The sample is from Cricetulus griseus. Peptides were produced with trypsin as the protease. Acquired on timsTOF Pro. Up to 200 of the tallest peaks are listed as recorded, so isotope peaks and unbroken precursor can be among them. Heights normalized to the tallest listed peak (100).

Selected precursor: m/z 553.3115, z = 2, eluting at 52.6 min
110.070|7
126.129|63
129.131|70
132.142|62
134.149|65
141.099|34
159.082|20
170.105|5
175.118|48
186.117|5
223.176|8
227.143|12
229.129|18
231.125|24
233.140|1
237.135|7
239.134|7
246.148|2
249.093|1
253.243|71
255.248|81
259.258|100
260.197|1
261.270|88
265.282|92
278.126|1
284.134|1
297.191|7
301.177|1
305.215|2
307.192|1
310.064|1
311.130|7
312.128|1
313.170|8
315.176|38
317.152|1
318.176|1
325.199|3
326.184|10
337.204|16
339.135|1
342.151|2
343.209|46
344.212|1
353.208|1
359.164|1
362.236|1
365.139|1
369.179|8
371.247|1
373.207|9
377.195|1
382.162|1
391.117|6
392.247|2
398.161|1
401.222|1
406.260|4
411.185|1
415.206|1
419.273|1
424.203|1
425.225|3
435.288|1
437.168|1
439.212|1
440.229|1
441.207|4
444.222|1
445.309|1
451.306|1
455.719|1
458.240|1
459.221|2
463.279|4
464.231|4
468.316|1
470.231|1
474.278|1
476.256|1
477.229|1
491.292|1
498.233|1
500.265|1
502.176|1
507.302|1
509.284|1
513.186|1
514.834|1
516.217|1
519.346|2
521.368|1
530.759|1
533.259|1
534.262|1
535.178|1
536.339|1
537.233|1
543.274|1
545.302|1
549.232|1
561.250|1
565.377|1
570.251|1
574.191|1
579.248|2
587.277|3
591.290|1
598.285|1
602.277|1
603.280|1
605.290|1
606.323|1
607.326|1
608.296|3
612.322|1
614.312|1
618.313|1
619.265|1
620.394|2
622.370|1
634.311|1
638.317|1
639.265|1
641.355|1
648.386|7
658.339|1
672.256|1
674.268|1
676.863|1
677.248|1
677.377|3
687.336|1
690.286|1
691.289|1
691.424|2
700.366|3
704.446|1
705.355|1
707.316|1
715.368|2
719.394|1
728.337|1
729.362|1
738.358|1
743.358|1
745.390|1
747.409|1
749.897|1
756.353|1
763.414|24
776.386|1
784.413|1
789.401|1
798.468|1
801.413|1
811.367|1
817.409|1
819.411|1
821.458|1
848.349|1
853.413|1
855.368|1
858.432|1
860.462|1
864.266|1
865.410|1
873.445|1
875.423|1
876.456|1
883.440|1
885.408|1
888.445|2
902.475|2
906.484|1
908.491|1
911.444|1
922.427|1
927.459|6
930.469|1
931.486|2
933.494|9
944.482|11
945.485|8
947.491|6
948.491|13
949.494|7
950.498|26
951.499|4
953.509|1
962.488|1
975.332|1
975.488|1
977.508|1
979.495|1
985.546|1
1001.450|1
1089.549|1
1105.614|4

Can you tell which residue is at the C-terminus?
It is arginine (R).

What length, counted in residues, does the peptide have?
7 residues.

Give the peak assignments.
126.13 (reporter ion); 129.13 (reporter ion); 132.14 (reporter ion); 134.15 (reporter ion); 175.12 (y1); 229.13 (y2-NH3); 305.22 (whole tag); 325.20 (y3-H2O); 326.18 (y3-NH3); 343.21 (y3); 344.21 (y3 isotope); 406.26 (b1); 440.23 (y4-H2O); 441.21 (y4-NH3); 458.24 (y4); 519.35 (b2); 570.25 (y5-NH3); 587.28 (y5); 620.39 (a3); 648.39 (b3); 700.37 (y6); 745.39 (b4-H2O); 763.41 (b4); 860.46 (b5); 1105.61 (precursor)

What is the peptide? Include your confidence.
[+304.2071]-TIEDPAR - 0.99

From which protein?
Echinoderm microtubule-associated protein-like 1-like protein (H671_21466, A0A061HV56), residues 592 to 598 (shared; other genes: 3).

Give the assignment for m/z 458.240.
The ion y4 gives the peak at m/z 458.240; it corresponds to the last 4 residues (DPAR), charge 1+.